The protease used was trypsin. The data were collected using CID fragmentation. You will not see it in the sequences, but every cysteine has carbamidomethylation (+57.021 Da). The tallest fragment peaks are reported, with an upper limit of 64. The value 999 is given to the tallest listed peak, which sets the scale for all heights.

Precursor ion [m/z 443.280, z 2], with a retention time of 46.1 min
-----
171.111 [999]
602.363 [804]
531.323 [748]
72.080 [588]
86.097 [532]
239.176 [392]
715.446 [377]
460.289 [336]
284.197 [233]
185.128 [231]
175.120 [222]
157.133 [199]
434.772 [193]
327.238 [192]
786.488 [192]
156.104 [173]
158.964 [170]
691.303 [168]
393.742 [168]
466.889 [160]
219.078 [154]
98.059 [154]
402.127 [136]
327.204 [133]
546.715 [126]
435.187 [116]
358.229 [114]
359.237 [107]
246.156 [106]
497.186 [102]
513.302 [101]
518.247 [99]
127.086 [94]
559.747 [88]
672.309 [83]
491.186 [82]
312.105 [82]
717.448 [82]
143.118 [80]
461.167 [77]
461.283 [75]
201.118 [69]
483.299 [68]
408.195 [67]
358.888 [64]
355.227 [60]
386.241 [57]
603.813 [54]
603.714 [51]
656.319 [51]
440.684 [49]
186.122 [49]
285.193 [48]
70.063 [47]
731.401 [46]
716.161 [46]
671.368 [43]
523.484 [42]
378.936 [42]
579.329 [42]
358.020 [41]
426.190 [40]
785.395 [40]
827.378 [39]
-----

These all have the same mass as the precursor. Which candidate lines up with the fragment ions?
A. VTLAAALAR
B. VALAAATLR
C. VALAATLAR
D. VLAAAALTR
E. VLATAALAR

It's C: VALAATLAR. For the b and y ions, the match counts are 5 for A, 11 for B, 13 for C, 8 for D and 7 for E.

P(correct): 99%
Peak labels: 175.12 (y1), 246.16 (y2), 359.24 (y3), 460.29 (y4), 531.32 (y5), 602.36 (y6), 715.45 (y7), 358.23 (y7^2+), 786.49 (y8), 393.74 (y8^2+), 171.11 (b2), 284.20 (b3), 355.23 (b4), 143.12 (a2), 327.24 (a4), 434.77 (precursor-17^2+), 157.13 (internal AL-28), 185.13 (internal AL), 327.20 (internal ALAA), 72.08 (imm. V), 86.10 (imm. L/I)